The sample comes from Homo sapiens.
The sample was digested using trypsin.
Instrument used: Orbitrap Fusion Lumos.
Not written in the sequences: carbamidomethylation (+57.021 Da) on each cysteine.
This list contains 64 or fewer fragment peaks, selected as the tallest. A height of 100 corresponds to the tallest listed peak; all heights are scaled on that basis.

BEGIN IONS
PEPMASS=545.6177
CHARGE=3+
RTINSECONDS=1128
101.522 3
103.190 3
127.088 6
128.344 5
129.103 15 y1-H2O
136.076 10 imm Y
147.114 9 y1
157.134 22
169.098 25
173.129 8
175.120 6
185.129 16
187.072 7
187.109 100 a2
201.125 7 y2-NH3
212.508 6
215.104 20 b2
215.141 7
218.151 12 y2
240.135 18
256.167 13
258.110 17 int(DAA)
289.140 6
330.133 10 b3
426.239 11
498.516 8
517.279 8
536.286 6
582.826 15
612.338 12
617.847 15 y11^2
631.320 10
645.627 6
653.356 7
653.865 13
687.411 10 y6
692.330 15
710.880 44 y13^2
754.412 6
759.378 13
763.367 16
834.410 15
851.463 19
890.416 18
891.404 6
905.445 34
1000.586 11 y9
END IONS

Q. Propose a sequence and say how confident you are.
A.
1) DVDAAYANKVELQAK [0.99]

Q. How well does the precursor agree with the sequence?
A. Calculated m/z: 545.6177; error: +0.1 ppm.

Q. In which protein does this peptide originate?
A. Keratin, type II cytoskeletal 71 (KRT71, Q3SY84), residues 240 to 254.

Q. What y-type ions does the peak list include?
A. y1, y2, y6, y9, y11 and y13.